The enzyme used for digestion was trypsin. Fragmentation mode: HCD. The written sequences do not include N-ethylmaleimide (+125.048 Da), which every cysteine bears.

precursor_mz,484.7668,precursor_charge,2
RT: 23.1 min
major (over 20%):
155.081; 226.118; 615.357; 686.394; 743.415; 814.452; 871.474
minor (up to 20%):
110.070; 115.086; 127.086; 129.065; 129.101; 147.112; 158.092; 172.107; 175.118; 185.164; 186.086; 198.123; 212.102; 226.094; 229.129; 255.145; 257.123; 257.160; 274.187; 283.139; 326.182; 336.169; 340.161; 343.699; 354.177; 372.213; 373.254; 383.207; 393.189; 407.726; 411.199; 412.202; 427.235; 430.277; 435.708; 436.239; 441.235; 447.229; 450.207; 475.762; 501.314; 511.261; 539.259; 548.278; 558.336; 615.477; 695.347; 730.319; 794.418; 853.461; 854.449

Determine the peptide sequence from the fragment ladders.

The precursor is at m/z 484.7668, its charge is 2+, and its neutral mass is 967.519 Da.

y series, read from the C-terminus, starting from water plus a proton (19.018):
y1 175.118: +156.100 = R
y2 274.187: +99.069 = V
y3 373.254: +99.067 = V
y4 430.277: +57.023 = G
y5 501.314: +71.037 = A
y6 558.336: +57.022 = G
y7 615.357: +57.021 = G
y8 686.394: +71.037 = A
y9 743.415: +57.021 = G
y10 814.452: +71.037 = A
y11 871.474: +57.022 = G
Last y -> MH+ (whole peptide): 97.05 = P

Reading from the N-terminal end, the b series starts at a proton (1.007):
b2 155.081: +154.074 = a mass that would fit G + P
b3 226.118: +71.037 = A
b4 283.139: +57.021 = G
b5 354.177: +71.038 = A
b6 411.199: +57.022 = G
b 539.259: +128.060 = a mass that would fit Q, or A + G
b 695.347: +156.088 = a mass that would fit R, or G + V
b 794.418: +99.071 = V
Last b -> MH+ - H2O (whole peptide): 156.10 = R

The peptide in the match is PGAGAGGAGVVR, at 967.520 Da by calculation.

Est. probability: 0.99
Assignments: y11 871.47, y7 615.36, y9 743.42, y10 814.45, b2 155.08, b3 226.12, y8 686.39, prec-H2O++ 475.76, b5 354.18, a5 326.18, b4 283.14, y6 558.34, y1 175.12, a2 127.09, y4 430.28, a4 255.15, y5 501.31, y2 274.19, a3 198.12, internal GAGA 257.12, internal GAG 186.09, y2-NH3 257.16, b6-H2O 393.19, b10 695.35, b8 539.26, b11 794.42, internal GA 129.07, b6 411.20, y11++ 436.24, y9++ 372.21, y3 373.25, b7-H2O 450.21, a8 511.26, y8++ 343.70, y1-NH3 158.09, y10++ 407.73, a6 383.21, b5-H2O 336.17, y11-NH3 854.45